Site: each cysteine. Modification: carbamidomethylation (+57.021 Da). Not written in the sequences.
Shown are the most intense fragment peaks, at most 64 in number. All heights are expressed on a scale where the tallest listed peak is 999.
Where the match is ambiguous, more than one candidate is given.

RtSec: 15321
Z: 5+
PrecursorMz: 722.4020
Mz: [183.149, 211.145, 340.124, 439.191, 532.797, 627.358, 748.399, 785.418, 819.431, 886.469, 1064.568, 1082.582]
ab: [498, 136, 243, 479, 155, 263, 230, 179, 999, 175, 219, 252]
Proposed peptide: DSHVPVLAPLPIGFAVFMVHLATIPVTGTGINPAR [0.90]
PTMs: none; Chemical formula: C168H267N43O43S; Error: -0.3 ppm; Share of listed intensity explained: 83%; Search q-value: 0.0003; Order not fixed by the main ion series: D1-H3, P5-L7, P9-H20, L21-I24, P25-V26, G28-T29, G30-R35
Explained peaks: 627.358 y6, 785.418 y8, 886.469 y9, 1082.582 y11, 340.124 b3, 439.191 b4, 748.399 b7, 819.431 b8, 1064.568 b20++, 532.797 y11-H2O++

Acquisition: The peptides result from digestion with trypsin. The experiment used Q Exactive as its mass spectrometer.